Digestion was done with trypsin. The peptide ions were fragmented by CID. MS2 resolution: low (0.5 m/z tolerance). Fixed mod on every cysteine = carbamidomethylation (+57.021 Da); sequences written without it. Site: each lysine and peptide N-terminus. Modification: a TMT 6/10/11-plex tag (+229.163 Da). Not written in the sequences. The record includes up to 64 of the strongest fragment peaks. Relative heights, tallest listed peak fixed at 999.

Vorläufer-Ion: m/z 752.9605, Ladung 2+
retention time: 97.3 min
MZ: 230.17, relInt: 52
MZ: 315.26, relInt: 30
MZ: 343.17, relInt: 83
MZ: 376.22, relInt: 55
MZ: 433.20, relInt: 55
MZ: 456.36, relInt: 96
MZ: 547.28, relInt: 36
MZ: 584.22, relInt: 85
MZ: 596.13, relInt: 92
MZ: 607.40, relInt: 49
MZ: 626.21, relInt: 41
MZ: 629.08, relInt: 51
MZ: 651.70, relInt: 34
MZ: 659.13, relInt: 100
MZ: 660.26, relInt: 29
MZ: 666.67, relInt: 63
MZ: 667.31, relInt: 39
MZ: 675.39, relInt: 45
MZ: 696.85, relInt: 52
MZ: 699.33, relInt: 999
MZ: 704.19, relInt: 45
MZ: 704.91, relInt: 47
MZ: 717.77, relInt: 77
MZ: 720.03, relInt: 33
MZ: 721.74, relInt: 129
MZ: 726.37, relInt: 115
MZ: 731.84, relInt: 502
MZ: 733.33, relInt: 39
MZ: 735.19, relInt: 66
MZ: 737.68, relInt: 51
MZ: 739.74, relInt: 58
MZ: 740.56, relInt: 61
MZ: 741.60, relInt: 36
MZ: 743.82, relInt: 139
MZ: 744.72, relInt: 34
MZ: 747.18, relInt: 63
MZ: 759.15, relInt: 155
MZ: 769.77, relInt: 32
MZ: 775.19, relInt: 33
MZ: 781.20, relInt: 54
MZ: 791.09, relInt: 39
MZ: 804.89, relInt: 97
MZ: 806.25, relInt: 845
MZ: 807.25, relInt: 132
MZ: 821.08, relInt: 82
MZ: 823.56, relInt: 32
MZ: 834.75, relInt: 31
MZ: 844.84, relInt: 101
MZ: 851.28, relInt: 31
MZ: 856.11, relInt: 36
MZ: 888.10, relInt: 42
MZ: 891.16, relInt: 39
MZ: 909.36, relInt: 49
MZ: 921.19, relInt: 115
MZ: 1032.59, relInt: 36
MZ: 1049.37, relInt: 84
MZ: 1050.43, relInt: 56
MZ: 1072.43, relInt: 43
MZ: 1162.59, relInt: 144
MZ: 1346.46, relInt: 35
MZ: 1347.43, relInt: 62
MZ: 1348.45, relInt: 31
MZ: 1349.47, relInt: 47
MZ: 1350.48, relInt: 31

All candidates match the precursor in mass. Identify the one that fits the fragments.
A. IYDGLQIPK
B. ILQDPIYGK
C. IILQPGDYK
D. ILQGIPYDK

B, i.e. ILQDPIYGK. Ion types: b and y; matched: 5 for A, 13 for B, 6 for C and 9 for D.

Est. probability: 0.99
Fragment ions: 315.26 = a1, 343.17 = b1, 376.22 = y1, 433.20 = y2, 456.36 = b2, 584.22 = b3, 596.13 = y3, 699.33 = b4, 743.82 = prec-H2O²⁺, 806.25 = y5, 807.25 = y5 iso1, 909.36 = b6, 921.19 = y6, 1049.37 = y7, 1050.43 = y7 iso1, 1072.43 = b7, 1162.59 = y8